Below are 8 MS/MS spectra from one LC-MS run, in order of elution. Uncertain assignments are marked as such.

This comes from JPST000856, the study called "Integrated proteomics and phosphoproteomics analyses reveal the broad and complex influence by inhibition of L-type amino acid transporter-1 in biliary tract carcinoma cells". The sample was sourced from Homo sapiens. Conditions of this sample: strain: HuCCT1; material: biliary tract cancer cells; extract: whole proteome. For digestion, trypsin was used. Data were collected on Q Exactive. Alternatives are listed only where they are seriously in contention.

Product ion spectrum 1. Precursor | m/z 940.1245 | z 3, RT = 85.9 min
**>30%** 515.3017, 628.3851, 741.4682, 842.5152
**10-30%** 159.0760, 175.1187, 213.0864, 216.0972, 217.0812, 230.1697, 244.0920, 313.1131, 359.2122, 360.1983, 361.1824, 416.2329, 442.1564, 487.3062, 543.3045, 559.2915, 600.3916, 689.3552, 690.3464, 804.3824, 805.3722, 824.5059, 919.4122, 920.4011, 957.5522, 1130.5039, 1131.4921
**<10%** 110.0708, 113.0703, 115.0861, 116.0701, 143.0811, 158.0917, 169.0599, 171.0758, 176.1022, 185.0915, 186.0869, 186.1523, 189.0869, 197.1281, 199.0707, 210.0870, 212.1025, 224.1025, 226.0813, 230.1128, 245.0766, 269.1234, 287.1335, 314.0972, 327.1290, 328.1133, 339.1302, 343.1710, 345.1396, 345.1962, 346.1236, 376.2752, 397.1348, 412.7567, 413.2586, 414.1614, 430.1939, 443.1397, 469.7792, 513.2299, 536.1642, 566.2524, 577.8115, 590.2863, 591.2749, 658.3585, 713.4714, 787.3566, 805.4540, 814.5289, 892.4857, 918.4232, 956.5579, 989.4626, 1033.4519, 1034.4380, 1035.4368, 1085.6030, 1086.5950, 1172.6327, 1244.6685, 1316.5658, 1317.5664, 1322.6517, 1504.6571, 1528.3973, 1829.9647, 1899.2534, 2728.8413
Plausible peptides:
* (tmt)-EGVILTNESAASTGQPDN(deam)DVTEGQR: 90%
* (tmt)-EGVILTNESAASTGQPDNDVTEGQ(deam)R: 10%
These differ only in where the modification sits.
Formula: C112[13C]4H189N32[15N]O48
Precursor error: +1.8 ppm
Taxon: Homo sapiens
Observed mass: 2817.352 Da
Residues the ladder does not order: S12-T13, G14-Q15, T21-E22, G23-Q24
What each peak is for the first candidate: 115.0861 internal-AA-CO, 143.0811 internal-AA, 158.0917 y1-NH3, 159.0760 internal-SA, 171.0758 internal-ST-H2O, 175.1187 y1, 185.0915 internal-PD-CO, 186.0869 internal-GQ, 189.0869 internal-ST, 199.0707 internal-ES-H2O, 212.1025 internal-SAA-H2O, 213.0864 internal-PD, 216.0972 internal-TN, 217.0812 internal-ES, 226.0813 internal-NE-H2O, 230.1128 internal-SAA, 230.1697 whole tag, 244.0920 internal-NE, 287.1335 y5-NH3 2+, 327.1290 internal-TNE-H2O, 328.1133 internal-PDN(deam), 343.1710 y3-NH3, 345.1396 internal-TNE, 359.2122 b1, 360.1983 y3, 416.2329 b2, 443.1397 internal-PDN(deam)D, 487.3062 a3, 515.3017 b3, 566.2524 y10 2+, 590.2863 y5, 600.3916 a4, 628.3851 b4, 689.3552 y6, 713.4714 a5, 741.4682 b5, 787.3566 y7-NH3, 804.3824 y7, 824.5059 b6-H2O, 842.5152 b6, 919.4122 y8, 956.5579 b7, 1034.4380 y9, 1035.4368 y9 13C, 1085.6030 b8, 1131.4921 y10, 1172.6327 b9, 1316.5658 y12, 1317.5664 y12 13C, 1504.6571 y14

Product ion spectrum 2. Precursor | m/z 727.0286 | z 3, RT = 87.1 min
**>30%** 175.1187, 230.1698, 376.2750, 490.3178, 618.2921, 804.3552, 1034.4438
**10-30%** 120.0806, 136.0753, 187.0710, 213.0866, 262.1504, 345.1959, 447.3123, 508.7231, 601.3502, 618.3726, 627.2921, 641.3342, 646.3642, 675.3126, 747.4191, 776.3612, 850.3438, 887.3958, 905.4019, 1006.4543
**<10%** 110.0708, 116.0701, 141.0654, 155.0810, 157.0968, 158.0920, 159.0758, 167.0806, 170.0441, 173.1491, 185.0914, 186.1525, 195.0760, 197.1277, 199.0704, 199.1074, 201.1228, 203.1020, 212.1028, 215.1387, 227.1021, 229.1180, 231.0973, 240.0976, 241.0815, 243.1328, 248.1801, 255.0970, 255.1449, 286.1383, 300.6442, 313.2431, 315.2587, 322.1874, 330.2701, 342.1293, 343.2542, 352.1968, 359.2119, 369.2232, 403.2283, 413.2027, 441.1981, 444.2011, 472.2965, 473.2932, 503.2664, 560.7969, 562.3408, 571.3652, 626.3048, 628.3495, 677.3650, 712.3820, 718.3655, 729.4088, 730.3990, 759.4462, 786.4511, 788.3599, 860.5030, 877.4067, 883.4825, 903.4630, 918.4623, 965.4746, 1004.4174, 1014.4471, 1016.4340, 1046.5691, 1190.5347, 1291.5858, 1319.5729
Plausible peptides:
* (tmt)-DGTDGETEVGEIQ(deam)QNK(tmt): 98%
Formula: C84[13C]8H149N21[15N]2O37
Precursor error: -2.5 ppm
Taxon: Homo sapiens
Observed mass: 2178.064 Da
Residues the ladder does not order: G2-T3
What each peak is: 230.1698 whole tag, 286.1383 internal-EVG, 345.1959 b1, 376.2750 y1, 473.2932 y2-NH3, 490.3178 y2, 503.2664 b3, 601.3502 y3-NH3, 618.2921 b4, 618.3726 y3, 675.3126 b5, 729.4088 y4-H2O, 747.4191 y4, 776.3612 a6, 804.3552 b6, 860.5030 y5, 877.4067 a7, 887.3958 b7-H2O, 905.4019 b7, 1006.4543 a8, 1016.4340 b8-H2O, 1034.4438 b8, 1046.5691 y7, 1190.5347 b10, 1291.5858 a11, 1319.5729 b11

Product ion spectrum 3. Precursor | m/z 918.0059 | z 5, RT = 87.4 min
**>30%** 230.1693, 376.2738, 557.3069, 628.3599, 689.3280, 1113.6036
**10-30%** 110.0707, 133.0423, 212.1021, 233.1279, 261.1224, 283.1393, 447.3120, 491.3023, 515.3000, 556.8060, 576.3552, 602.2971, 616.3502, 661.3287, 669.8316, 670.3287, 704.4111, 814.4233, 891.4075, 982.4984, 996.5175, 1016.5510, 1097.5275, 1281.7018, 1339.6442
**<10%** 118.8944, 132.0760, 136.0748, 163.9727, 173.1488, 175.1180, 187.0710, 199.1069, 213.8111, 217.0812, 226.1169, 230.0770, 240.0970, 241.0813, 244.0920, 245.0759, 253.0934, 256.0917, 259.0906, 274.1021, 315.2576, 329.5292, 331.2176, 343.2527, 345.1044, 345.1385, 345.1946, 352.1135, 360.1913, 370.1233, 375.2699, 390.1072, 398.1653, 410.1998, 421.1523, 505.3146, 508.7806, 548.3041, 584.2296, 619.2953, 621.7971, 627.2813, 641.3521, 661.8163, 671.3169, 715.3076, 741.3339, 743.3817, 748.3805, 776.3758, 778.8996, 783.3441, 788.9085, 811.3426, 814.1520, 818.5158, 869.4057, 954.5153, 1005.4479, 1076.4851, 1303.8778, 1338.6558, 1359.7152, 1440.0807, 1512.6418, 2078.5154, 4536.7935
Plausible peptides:
* (tmt)-IGDTC(cam)DNNQDIDEDGHQNNLDNC(cam)PYVPNAN(deam)QADHDK(tmt) as its M+1 isotope: 20%
* (tmt)-IGDTC(cam)DNNQDIDEDGHQNNLDNC(cam)PYVPN(deam)ANQADHDK(tmt) as its M+1 isotope: 20%
* (tmt)-IGDTC(cam)DNNQDIDEDGHQNNLDNC(cam)PYVPNANQ(deam)ADHDK(tmt) as its M+1 isotope: 15%
* (tmt)-IGDTC(cam)DNNQDIDEDGHQNNLDN(deam)C(cam)PYVPNANQADHDK(tmt) as its M+1 isotope: 5%
Observed mass: 4584.993 Da (M+1 peak)
What each peak is for the first candidate: 110.0707 imm H, 133.0423 imm C(cam), 136.0748 imm Y, 230.1693 whole tag, 256.0917 internal-GDT-H2O, 274.1021 internal-GDT, 283.1393 internal-PNA, 315.2576 a1, 343.2527 b1, 360.1913 internal-PYV, 376.2738 y1, 390.1072 internal-C(cam)DN, 398.1653 internal-PNAN(deam), 421.1523 internal-C(cam)PY, 491.3023 y2, 515.3000 b3, 616.3502 b4, 621.7971 y9 2+, 628.3599 y3, 661.8163 y10-NH3 2+, 670.3287 y10 2+, 743.3817 y4, 748.3805 a5, 776.3758 b5, 814.4233 y5, 891.4075 b6, 1005.4479 b7, 1339.6442 y10

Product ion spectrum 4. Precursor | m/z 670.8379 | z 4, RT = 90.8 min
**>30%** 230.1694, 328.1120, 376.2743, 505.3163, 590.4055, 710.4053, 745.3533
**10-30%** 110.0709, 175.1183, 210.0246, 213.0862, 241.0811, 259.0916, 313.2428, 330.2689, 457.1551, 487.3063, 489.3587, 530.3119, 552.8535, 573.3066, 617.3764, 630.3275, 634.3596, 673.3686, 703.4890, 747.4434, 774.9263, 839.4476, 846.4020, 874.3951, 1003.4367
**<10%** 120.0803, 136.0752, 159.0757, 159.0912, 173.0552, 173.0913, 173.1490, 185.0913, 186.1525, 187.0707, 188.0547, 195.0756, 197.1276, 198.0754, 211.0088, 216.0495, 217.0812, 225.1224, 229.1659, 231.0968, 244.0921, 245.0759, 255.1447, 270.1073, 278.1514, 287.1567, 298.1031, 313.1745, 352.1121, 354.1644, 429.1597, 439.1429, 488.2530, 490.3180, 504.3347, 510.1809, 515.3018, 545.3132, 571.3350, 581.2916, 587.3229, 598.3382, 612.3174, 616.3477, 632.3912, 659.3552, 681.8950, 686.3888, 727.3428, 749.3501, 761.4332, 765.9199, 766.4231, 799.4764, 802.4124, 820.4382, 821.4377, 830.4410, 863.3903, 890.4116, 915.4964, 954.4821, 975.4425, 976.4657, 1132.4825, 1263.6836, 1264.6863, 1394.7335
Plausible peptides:
* (tmt)-DK(succ)GDEEEEGEEK(tmt)LEEK(tmt): 90%
Formula: C104[13C]12H185N22[15N]3O46
Precursor error: +0.2 ppm
Taxon: Homo sapiens
Observed mass: 2679.322 Da
Residues the ladder does not order: D1-K2
What each peak is: 230.1694 whole tag, 278.1514 b2-H2O 2+, 287.1567 b2 2+, 376.2743 y1, 487.3063 y2-H2O, 505.3163 y2, 545.3132 a2, 552.8535 y5 2+, 573.3066 b2, 612.3174 b3-H2O, 616.3477 y3-H2O, 617.3764 y6 2+, 630.3275 b3, 634.3596 y3, 673.3686 internal-GEEK(tmt), 681.8950 y7 2+, 710.4053 y8 2+, 727.3428 b4-H2O, 745.3533 b4, 747.4434 y4, 765.9199 y9-H2O 2+, 766.4231 y9-H2O 2+ 13C, 774.9263 y9 2+, 830.4410 y10-H2O 2+, 839.4476 y10 2+, 846.4020 a5, 874.3951 b5, 975.4425 a6, 1003.4367 b6, 1132.4825 b7

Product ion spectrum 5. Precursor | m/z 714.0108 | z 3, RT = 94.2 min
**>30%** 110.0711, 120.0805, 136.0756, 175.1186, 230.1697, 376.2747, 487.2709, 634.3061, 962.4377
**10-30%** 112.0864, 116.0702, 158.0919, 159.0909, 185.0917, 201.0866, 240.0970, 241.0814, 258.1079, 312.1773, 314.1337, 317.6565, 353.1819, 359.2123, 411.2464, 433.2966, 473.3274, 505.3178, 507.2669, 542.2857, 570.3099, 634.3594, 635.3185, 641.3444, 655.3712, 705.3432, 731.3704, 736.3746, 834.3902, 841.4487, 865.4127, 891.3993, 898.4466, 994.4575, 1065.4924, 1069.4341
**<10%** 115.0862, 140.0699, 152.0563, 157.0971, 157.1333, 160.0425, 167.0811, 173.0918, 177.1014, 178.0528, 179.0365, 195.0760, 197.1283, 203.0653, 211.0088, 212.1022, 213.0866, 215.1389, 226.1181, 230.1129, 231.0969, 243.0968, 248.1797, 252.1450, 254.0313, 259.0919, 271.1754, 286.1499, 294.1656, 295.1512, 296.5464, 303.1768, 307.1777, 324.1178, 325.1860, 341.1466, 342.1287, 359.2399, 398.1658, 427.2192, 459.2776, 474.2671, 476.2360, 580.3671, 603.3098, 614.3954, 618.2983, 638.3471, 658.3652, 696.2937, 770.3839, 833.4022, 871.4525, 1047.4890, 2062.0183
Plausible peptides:
* (tmt)-EQM(ox)AQ(deam)QLAEETQGFQR: 55%
* (tmt)-EQM(ox)AQQ(deam)LAEETQGFQR: 40%
These differ only in where the modification sits.
Taxon: Homo sapiens
Observed mass: 2139.011 Da
What each peak is for the first candidate: 112.0864 imm R-NH3, 120.0805 imm F, 158.0919 y1-NH3, 175.1186 y1, 230.1697 whole tag, 286.1499 y2-NH3, 303.1768 y2, 359.2123 b1, 459.2776 a2, 487.2709 b2, 507.2669 y4, 570.3099 b3-CH4SO, 618.2983 y5-NH3, 634.3061 b3, 635.3185 y5, 641.3444 b4-CH4SO, 705.3432 b4, 736.3746 y6, 770.3839 b5-CH4SO, 834.3902 b5, 865.4127 y7, 898.4466 b6-CH4SO, 962.4377 b6, 994.4575 y8, 1047.4890 y9-H2O, 1065.4924 y9

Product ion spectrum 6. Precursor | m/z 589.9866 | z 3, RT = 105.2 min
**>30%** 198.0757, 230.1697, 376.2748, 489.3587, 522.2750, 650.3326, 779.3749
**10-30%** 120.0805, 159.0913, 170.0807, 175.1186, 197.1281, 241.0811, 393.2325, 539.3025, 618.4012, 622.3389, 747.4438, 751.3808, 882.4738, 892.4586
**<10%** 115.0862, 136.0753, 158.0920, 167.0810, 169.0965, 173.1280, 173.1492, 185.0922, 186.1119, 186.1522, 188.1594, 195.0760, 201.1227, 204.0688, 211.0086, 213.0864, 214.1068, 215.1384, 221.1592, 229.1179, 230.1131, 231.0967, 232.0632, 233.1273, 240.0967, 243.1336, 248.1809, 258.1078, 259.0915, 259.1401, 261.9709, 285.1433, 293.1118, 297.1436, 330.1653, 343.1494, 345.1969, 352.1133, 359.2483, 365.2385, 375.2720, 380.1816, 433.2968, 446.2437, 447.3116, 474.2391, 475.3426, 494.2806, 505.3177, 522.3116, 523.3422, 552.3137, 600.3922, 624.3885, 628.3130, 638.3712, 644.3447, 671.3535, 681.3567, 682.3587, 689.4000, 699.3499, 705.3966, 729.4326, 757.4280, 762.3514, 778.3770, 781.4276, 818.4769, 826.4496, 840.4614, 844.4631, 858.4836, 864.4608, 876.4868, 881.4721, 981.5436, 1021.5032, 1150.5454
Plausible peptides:
* (tmt)-YQ(deam)QELEEEIK(tmt): 98%
Formula: C73[13C]8H128N14[15N]2O27
Precursor error: +2.0 ppm
Taxon: Homo sapiens
Observed mass: 1766.938 Da
Residues the ladder does not order: none
What each peak is: 136.0753 imm Y, 215.1384 internal-EL-CO, 230.1131 internal-Q(deam)Q-CO, 230.1697 whole tag, 231.0967 internal-EE-CO, 241.0811 internal-EE-H2O, 243.1336 internal-EL, 258.1078 internal-Q(deam)Q, 259.0915 internal-EE, 359.2483 y1-NH3, 365.2385 a1, 376.2748 y1, 393.2325 b1, 489.3587 y2, 494.2806 a2, 522.2750 b2, 600.3922 y3-H2O, 618.4012 y3, 622.3389 a3, 650.3326 b3, 729.4326 y4-H2O, 747.4438 y4, 751.3808 a4, 762.3514 b4-NH3, 779.3749 b4, 864.4608 a5, 876.4868 y5, 892.4586 b5, 1021.5032 b6, 1150.5454 b7

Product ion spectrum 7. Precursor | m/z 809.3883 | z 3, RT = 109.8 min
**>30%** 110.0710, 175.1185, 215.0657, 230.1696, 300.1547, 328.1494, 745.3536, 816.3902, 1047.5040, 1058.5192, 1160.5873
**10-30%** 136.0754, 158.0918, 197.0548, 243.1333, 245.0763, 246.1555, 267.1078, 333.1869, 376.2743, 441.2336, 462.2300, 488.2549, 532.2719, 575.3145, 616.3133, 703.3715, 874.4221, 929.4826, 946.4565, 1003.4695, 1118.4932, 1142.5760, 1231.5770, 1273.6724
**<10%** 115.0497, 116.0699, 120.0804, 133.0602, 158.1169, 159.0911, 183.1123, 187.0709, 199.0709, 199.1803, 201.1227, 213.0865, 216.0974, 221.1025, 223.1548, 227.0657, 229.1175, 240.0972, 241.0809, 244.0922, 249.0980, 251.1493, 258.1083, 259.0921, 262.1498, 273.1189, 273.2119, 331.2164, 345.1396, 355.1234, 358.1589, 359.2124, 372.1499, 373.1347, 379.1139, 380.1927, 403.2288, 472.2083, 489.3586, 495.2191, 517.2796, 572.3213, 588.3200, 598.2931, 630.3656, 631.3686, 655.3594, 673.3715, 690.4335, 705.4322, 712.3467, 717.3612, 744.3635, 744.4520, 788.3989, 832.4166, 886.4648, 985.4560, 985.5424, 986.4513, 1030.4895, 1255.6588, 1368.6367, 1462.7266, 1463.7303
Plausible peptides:
* (tmt)-EQ(deam)QEAIEHIDEVQN(deam)EIDR: 75%
* (tmt)-EQ(deam)QEAIEHIDEVQ(deam)NEIDR: 20%
These differ only in where the modification sits.
Observed mass: 2425.143 Da
What each peak is for the first candidate: 110.0710 imm H, 158.0918 y1-NH3, 175.1185 y1, 230.1696 whole tag, 273.1189 y2-NH3, 331.2164 a1, 355.1234 internal-QN(deam)E-H2O, 358.1589 internal-IDE, 359.2124 b1, 373.1347 internal-QN(deam)E, 380.1927 internal-IEH, 403.2288 y3, 488.2549 b2, 495.2191 internal-EHID, 532.2719 y4, 588.3200 a3, 598.2931 b8 2+, 616.3133 b3, 712.3467 b10 2+, 717.3612 a4, 745.3536 b4, 788.3989 a5, 816.3902 b5, 874.4221 y7, 929.4826 b6, 985.4560 y8-H2O, 986.4513 y8-H2O 13C, 1003.4695 y8, 1058.5192 b7, 1118.4932 y9, 1231.5770 y10, 1368.6367 y11

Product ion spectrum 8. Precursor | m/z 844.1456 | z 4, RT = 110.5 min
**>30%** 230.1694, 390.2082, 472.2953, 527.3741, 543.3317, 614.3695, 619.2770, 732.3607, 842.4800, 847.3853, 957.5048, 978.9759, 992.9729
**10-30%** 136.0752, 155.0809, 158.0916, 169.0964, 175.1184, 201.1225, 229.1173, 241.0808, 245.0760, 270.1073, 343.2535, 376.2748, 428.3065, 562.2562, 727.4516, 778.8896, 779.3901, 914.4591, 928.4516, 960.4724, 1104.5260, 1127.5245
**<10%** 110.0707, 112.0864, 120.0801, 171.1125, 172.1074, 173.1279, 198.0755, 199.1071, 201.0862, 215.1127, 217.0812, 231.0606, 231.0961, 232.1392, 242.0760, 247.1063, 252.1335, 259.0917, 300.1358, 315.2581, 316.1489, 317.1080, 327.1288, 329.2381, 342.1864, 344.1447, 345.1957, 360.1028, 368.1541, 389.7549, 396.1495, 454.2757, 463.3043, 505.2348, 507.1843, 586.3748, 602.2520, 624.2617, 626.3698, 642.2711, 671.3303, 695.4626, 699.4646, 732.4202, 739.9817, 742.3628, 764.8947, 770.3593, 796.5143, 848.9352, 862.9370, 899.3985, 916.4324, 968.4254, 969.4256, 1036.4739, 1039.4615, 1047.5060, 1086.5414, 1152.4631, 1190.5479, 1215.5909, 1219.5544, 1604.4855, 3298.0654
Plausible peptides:
* (tmt)-LQ(deam)AALDDEEAGGRPAMEP(ox)GN(deam)GSLDLGGDSAGR: 98%
Formula: C134[13C]4H222N39[15N]O56S
Precursor error: -1.4 ppm
Taxon: Homo sapiens
Observed mass: 3372.553 Da
Residues the ladder does not order: A10-R13, P14-A15, P18-G19, S29-A30
What each peak is: 112.0864 imm R-NH3, 158.0916 y1-NH3, 169.0964 internal-PA, 171.1125 internal-LG, 173.1279 internal-SL-CO, 175.1184 y1, 201.0862 internal-Q(deam)A, 201.1225 internal-SL, 215.1127 y2-NH3, 217.0812 internal-DE-CO, 229.1173 internal-LD, 230.1694 whole tag, 231.0606 internal-DD, 231.0961 internal-EE-CO, 232.1392 y2, 241.0808 internal-EE-H2O, 245.0760 internal-DE, 259.0917 internal-EE, 300.1358 internal-PAM, 315.2581 a1, 316.1489 internal-SLD, 317.1080 internal-GN(deam)GS, 342.1864 internal-AGGR, 343.2535 b1, 344.1447 internal-LDD, 360.1028 internal-DDE, 390.2082 y4, 472.2953 b2, 505.2348 y5, 543.3317 b3, 562.2562 y6, 586.3748 a4, 602.2520 y7-NH3, 614.3695 b4, 619.2770 y7, 727.4516 b5, 732.3607 y8, 778.8896 b13 2+, 779.3901 b13 2+ 13C, 842.4800 b6, 847.3853 y9, 862.9370 b15 2+, 928.4516 b16 2+, 957.5048 b7, 960.4724 y10, 992.9729 b17 2+, 1047.5060 y11, 1086.5414 b8, 1104.5260 y12, 1215.5909 b9, 1219.5544 y13